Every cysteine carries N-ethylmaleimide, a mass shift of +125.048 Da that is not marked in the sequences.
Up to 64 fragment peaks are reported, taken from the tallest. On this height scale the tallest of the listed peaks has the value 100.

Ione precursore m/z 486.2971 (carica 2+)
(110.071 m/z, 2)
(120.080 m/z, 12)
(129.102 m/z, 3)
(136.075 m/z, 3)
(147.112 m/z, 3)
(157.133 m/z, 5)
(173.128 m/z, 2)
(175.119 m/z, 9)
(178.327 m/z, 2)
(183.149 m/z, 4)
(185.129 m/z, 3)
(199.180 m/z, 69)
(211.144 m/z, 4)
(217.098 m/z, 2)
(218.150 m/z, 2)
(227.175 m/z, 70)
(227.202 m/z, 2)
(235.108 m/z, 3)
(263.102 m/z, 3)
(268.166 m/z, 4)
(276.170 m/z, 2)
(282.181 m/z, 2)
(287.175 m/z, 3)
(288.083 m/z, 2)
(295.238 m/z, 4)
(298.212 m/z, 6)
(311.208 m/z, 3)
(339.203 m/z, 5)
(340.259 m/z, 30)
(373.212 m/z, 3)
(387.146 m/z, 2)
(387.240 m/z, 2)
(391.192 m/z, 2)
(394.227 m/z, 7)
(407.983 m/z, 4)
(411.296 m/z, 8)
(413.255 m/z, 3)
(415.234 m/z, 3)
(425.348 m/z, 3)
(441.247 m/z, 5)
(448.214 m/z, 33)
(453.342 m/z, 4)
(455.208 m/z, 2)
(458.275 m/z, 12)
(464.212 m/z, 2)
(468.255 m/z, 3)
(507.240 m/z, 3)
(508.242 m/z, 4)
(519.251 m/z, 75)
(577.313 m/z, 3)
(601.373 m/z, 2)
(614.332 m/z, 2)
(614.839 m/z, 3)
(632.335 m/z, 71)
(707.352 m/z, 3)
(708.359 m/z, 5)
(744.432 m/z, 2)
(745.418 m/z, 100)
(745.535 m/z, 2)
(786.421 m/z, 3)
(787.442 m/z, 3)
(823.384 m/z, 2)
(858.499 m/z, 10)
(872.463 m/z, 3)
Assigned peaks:
m/z 157.13: LA-CO internal
m/z 175.12: y(1)
m/z 185.13: LA internal
m/z 199.18: a(2)
m/z 227.18: b(2)
m/z 298.21: ILA internal
m/z 340.26: b(3)
m/z 373.21: y(7)^2
m/z 391.19: y(3)
m/z 411.30: LILA internal
m/z 425.35: a(4)
m/z 448.21: y(4)
m/z 453.34: b(4)
m/z 519.25: y(5)
m/z 632.34: y(6)
m/z 745.42: y(7)
m/z 858.50: y(8)
Shortlist:
1. LLILAGTDR	about even
2. LLLLAGTDR	about even

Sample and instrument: The study's record names Yarrowia lipolytica and Rhodotorula toruloides. Protease for the digest: trypsin. These are HCD spectra.